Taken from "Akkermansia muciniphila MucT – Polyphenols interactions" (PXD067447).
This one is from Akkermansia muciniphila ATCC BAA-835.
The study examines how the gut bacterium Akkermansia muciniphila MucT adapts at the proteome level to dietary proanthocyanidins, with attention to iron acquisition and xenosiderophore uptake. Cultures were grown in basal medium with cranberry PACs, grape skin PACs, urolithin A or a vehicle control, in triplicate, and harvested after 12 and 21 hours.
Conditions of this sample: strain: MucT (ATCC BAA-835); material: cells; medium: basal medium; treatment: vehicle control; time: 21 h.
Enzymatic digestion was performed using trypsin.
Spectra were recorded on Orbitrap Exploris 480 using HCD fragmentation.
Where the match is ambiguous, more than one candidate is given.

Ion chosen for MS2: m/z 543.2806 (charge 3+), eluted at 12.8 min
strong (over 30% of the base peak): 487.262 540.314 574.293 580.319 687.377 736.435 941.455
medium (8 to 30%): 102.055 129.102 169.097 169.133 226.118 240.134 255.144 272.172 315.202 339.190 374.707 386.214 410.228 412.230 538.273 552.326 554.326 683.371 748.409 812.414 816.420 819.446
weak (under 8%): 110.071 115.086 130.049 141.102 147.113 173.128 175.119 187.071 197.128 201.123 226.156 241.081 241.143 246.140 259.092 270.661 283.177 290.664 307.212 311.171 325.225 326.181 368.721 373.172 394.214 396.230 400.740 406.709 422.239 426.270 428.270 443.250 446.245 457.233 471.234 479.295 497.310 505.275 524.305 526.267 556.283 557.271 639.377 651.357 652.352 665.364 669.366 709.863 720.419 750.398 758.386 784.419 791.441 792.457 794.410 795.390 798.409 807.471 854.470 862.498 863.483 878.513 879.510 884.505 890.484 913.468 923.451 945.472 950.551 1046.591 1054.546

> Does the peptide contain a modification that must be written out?
No reportable modification.

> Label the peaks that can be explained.
175.12 is y1 +R, 272.17 is y2 +P, 386.21 is y3 +N, 487.26 is y4 +T, 574.29 is y5 +S, 687.38 is y6 +L, 816.42 is y7 +E, 226.16 is b2 +KP, 325.23 is b3 +V, 426.27 is b4 +T, 497.31 is b5 +A, 554.33 is b6 +G, 683.37 is b7 +E, 812.41 is b8 +E, 406.71 is b8^2, 941.46 is b9 +E, 471.23 is b9^2, 1054.55 is b10 +L, 255.14 is y2-17, 556.28 is y5-18, 557.27 is y5-17, 669.37 is y6-18, 798.41 is y7-18, 307.21 is b3-18, 479.30 is b5-18, 665.36 is b7-18, 794.41 is b8-18, 795.39 is b8-17, 923.45 is b9-18, 784.42 is a8, 169.13 is internal PV-28, 173.13 is internal VT-28, 187.07 is internal GE, 197.13 is internal PV, 201.12 is internal VT, 241.08 is internal EE-18, 259.09 is internal EE, 102.06 is Imm-E

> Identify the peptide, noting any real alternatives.
KPVTAGEEELSTNPR
Confidence in the match: confident
Other candidates: none in contention
Looks chimeric with: RAPSPAPAAAPVPQPAK (3+), giving 147.11 is y1, 315.20 is y3, 412.23 is b4, 540.31 is y5, 580.32 is b6, 639.38 is y6, 736.44 is y7, 748.41 is b8, 807.47 is y8, 819.45 is b9, 878.51 is y9, 890.48 is b10, 1046.59 is y11